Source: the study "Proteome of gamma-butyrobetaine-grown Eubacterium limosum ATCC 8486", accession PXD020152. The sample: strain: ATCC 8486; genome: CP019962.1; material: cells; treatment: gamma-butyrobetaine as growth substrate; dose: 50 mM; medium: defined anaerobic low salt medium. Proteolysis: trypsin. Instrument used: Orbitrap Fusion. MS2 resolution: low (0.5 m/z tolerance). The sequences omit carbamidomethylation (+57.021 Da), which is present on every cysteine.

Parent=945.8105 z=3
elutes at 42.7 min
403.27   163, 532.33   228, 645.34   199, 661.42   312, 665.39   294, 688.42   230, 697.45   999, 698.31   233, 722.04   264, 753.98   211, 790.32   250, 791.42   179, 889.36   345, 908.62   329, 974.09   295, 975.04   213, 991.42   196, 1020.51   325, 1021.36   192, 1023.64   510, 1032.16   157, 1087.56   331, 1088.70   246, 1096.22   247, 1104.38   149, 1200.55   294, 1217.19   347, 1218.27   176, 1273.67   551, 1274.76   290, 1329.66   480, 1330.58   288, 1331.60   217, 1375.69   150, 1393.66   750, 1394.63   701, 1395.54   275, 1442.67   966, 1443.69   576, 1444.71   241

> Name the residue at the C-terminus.
Arginine [R].

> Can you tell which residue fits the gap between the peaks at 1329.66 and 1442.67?
Gap: 113.01 | Match: leucine or isoleucine (L/I) | Residue mass: 113.08

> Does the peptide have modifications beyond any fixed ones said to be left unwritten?
No, none to report.

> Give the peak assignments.
403.27 (y3), 532.33 (y4), 645.34 (b6), 661.42 (y5), 665.39 (b12^2), 697.45 (y11^2), 722.04 (b13^2), 753.98 (y12^2), 790.32 (y6), 889.36 (y7), 908.62 (b16^2), 974.09 (b17^2), 1020.51 (y8), 1021.36 (y8 isotope), 1023.64 (b18^2), 1032.16 (y17^2), 1087.56 (b10), 1088.70 (b10 isotope), 1096.22 (y18^2), 1200.55 (b11), 1217.19 (b21^2), 1273.67 (b22^2), 1329.66 (b12), 1330.58 (b12 isotope), 1375.69 (y11-18), 1393.66 (y11), 1394.63 (y11 isotope), 1442.67 (b13), 1443.69 (b13 isotope)

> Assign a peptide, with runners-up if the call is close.
#1 VIDFAVQNAEIEIPYLMVEEELDR (confidence 0.99)

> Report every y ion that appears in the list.
y3, y4, y5, y6, y7, y8, y11, y12, y17 and y18.